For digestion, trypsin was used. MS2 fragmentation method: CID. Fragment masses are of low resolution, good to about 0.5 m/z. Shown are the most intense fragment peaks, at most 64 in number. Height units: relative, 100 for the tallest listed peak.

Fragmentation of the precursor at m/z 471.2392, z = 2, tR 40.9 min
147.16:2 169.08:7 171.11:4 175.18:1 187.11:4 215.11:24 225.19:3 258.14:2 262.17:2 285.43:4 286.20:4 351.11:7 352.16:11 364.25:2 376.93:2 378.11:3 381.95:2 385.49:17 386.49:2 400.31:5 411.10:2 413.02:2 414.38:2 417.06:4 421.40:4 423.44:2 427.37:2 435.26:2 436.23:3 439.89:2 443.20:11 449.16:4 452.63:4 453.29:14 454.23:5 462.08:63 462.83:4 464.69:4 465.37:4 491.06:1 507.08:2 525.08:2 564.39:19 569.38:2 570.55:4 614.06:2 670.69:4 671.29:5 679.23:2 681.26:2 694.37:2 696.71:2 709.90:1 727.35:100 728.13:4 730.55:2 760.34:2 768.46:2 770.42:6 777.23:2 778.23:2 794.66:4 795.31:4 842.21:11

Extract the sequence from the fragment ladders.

The precursor ion (m/z 471.2392, charge 2+) has a neutral mass of 940.464 Da.

The y ladder begins at 19.018 (water plus a proton) and is read from the C-terminus:
y1 147.16: +128.14 = K/Q
y ion 417.06: +269.90 = a mass that would fit N + R
y ion 564.39: +147.33 = F
y ion 727.35: +162.96 = Y
y ion 842.21: +114.86 = D
From the last y ion to the whole peptide (MH+): 99.26 = V

b ladder, starting at 1.007 for a proton, read from the N-terminus:
b2 215.11: +214.10 = a mass that would fit D + V, or L/I + T
b3 378.11: +163.00 = Y
b ion 795.31: +417.20 = an unresolved gap
Step from the last b ion to MH+ less water: 128.15 = K/Q

These steps get as far as VDYF{269.90}(K/Q), leaving the gaps open.

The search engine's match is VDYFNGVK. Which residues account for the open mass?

NGV accounts for the 269.90 gap (calc. 270.133).
Total: 940.465 Da calculated, 940.464 Da from the precursor.

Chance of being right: 99%
Fragment matches: 147.16 y1, 187.11 a2, 215.11 b2, 378.11 b3, 417.06 y4, 462.08 parent-H2O 2+, 564.39 y5, 679.23 b6-NH3, 727.35 y6, 778.23 b7-NH3, 795.31 b7, 842.21 y7